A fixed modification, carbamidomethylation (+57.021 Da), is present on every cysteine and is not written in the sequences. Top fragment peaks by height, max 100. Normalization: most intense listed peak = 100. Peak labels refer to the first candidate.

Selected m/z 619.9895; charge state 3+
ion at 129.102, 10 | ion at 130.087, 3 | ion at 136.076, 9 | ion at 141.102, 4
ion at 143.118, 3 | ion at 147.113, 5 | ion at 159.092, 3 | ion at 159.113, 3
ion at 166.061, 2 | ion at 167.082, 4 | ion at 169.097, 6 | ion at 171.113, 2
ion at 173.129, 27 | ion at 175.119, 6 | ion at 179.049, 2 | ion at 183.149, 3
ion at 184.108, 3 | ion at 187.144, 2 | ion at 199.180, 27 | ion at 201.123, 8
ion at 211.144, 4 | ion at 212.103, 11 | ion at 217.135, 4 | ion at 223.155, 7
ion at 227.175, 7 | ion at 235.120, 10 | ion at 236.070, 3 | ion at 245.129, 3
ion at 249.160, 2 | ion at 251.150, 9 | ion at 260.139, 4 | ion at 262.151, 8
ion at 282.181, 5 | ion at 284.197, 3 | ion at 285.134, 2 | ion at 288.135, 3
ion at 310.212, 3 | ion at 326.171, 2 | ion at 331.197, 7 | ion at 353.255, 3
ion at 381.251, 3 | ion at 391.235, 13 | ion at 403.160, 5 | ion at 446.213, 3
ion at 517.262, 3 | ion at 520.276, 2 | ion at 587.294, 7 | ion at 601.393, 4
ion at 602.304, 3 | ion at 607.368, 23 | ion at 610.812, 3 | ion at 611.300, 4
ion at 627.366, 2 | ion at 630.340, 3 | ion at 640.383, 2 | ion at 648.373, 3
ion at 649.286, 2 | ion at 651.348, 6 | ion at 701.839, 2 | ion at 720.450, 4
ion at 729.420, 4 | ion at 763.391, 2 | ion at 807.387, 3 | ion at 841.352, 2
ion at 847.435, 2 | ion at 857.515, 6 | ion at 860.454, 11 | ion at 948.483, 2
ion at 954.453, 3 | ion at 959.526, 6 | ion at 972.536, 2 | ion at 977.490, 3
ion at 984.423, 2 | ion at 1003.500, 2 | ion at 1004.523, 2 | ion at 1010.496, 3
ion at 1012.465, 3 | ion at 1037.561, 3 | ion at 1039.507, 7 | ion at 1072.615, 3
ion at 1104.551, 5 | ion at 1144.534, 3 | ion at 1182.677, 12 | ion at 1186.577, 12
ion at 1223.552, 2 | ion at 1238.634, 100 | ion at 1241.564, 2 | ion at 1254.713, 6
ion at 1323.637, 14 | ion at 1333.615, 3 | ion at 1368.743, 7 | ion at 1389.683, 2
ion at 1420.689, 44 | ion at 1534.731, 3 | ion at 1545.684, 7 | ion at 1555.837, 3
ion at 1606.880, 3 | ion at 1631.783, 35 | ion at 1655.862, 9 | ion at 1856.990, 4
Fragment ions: 147.113 y(1), 391.235 y(3), 520.276 y(4), 648.373 y(5), 763.391 y(6), 1039.507 y(8), 1186.577 y(9), 1323.637 y(10), 1420.689 y(11), 1534.731 y(12), 1631.783 y(13), 227.175 b(2), 129.102 y(1)-H2O, 130.087 y(1)-NH3, 701.839 y(11)-H2O++, 807.387 y(13)-H2O++, 199.180 a(2), 446.213 internal PNPH
Sequences that fit:
#1 LIPNPHFFEDKEPFK | very strong
Theoretical neutral mass: 1856.9461 Da; Matched intensity: 29%; Protein: Calnexin (NEMVEDRAFT_v1g80092, A7RFV3); Protein positions: 318-332; Residues whose order the peaks leave open: F8-E9, P13-F14

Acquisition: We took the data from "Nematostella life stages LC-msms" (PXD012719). Species sampled: Nematostella vectensis. The study compares proteomes, especially toxin abundances, across life stages of the sea anemone Nematostella vectensis. Unfertilized eggs (4 replicates) were re-run separately from other stages to avoid carry-over of abundant adult toxins, and one adult female sample was re-run for comparability with the earlier dataset. The digestion used trypsin. Tandem mass spectra were obtained on Q Exactive. Multiply charged fragments may be listed at their singly charged m/z, since the data were charge-deconvoluted.